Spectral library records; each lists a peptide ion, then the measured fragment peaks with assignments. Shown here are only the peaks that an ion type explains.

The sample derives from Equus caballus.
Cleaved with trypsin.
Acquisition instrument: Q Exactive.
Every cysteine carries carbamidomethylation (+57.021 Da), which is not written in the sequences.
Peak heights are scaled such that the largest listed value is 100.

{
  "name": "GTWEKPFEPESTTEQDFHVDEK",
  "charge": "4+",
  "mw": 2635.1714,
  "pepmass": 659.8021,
  "x": [102.055, 110.072, 120.081, 129.102, 130.086, 131.082, 147.113, 159.077, 159.092, 185.092, 199.108, 203.103, 217.134, 227.103, 245.129, 258.145, 276.156, 314.135, 316.129, 327.145, 352.162, 374.172, 391.182, 490.251, 499.231, 502.266, 627.311, 774.380, 889.408, 975.456, 1000.439, 1017.466, 1146.507, 1247.556],
  "h": [30, 31, 35, 81, 20, 30, 24, 20, 100, 8, 44, 9, 29, 42, 24, 48, 33, 14, 13, 14, 9, 32, 22, 17, 9, 14, 17, 14, 13, 9, 9, 10, 9, 9],
  "label": ["Imm-E", "Imm-H", "Imm-F", "y1-H2O", "y1-NH3", "a2", "y1", "b2", "Imm-W", "int TT-H2O", "int EP-CO", "int TT", "int PF-CO", "int EP", "int PF", "y2-H2O", "y2", "int PES", "int WE", "b3-H2O", "int HVD", "int PFE", "y3", "y4", "int DFHV", "int EKPF", "y5", "y6", "y7", "b8", "y8-NH3", "y8", "y9", "y10"]
}
Est. probability: 0.99

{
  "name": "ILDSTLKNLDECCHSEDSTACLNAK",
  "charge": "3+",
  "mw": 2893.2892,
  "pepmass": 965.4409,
  "x": [110.072, 129.103, 130.087, 133.043, 147.113, 199.181, 200.140, 218.150, 227.176, 228.135, 229.119, 242.187, 286.104, 304.115, 315.167, 332.193, 342.203, 388.165, 417.198, 445.278, 512.273, 530.282, 605.308, 676.343, 864.426, 979.454, 1062.427, 1108.494, 1113.615, 1126.471, 1195.528, 1332.586],
  "h": [67, 100, 26, 46, 44, 80, 14, 52, 39, 16, 9, 10, 29, 11, 26, 47, 31, 11, 18, 18, 19, 16, 21, 12, 24, 13, 18, 12, 11, 11, 31, 11],
  "label": ["Imm-H", "y1-H2O", "y1-NH3", "Imm-C(cam)", "y1", "a2", "y2-H2O", "y2", "b2", "int NL", "int LD", "int LK", "int DST-H2O", "int DST", "y3-NH3", "y3", "b3", "int CLN", "int LDST", "y4", "b5-H2O", "b5", "y5", "y6", "y8", "y9", "y18++", "y10", "b10", "y19++", "y11", "y12"]
}
Est. probability: 0.99